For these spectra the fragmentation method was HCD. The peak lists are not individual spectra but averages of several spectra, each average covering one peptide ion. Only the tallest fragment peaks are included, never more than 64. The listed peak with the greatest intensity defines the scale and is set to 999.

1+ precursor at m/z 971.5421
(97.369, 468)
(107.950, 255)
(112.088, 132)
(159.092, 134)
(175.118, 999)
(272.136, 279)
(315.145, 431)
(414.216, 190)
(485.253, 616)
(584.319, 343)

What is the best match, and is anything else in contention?
GAWVAVVNR
Conf.: 0.99

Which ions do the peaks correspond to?
- 175.12: y1
- 315.15: b3
- 414.22: b4
- 485.25: b5
- 584.32: b6
- 112.09: imm R-NH3
- 159.09: imm W

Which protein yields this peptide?
Outer membrane protein assembly factor BamD (bamD, P0AC02), residues 189 to 197.

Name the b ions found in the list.
b3, b4, b5 and b6.

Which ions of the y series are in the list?
y1.